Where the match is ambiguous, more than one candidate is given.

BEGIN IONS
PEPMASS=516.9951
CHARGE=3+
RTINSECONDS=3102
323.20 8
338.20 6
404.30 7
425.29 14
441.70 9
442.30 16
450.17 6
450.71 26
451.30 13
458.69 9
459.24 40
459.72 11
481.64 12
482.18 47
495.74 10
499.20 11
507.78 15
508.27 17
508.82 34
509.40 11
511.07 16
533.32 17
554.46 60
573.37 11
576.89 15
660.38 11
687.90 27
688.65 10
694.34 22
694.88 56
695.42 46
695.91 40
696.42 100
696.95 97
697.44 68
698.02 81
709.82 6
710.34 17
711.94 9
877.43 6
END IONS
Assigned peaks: 442.30 = y4+ | 508.82 = y7++ | 573.37 = y8++ | 404.30 = b1+ | 533.32 = b2+ | 338.20 = b4++ | 554.46 = b5++ | 687.90 = b8++ | 511.07 = precursor-H2O+++
First choice: [TMTpro]-VEAAK[TMTpro]PGLR - fairly confident
Mods: a TMTpro tag on the N-terminus and a TMTpro tag on K5 | Calculated monoisotopic mass: 1547.9645 Da | Mass error: -0.6 ppm

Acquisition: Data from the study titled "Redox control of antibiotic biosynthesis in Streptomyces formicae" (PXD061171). Organism: Streptomyces formicae. The sample: material: whole-cell biomass; medium: SFM agar; time: 5 days growth. Protease for the digest: trypsin. These are CID spectra acquired on Orbitrap Eclipse. Fragment tolerance: 0.5 m/z.